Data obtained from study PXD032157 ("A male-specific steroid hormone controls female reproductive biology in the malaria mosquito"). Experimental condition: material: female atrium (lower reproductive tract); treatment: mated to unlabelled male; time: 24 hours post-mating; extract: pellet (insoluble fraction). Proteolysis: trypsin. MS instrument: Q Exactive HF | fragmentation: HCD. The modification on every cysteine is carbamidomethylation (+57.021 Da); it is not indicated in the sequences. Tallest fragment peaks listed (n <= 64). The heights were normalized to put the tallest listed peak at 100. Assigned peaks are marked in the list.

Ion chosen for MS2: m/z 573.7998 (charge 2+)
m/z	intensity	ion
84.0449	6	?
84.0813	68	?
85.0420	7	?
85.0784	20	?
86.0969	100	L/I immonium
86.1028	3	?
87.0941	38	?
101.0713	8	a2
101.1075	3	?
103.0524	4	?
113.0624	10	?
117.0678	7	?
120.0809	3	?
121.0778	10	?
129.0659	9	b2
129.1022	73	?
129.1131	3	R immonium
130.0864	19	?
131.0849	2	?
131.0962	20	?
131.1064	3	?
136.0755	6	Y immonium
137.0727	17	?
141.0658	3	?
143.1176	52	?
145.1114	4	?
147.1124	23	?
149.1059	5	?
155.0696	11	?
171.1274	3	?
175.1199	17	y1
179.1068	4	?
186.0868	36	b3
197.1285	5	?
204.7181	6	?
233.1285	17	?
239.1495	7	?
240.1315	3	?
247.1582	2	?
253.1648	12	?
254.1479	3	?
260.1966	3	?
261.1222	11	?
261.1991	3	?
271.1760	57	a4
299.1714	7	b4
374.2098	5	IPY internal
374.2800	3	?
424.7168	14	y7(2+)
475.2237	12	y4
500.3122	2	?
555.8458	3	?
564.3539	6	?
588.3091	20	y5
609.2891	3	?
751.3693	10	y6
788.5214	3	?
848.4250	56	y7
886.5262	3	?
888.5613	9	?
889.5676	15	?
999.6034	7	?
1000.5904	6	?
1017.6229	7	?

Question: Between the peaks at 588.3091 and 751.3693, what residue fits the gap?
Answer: Gap 163.0602: tyrosine (Y), residue mass 163.0633.

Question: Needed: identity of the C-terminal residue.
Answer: Arginine (R).

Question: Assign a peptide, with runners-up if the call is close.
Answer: GAGIPYLANDR
Est. probability: 99%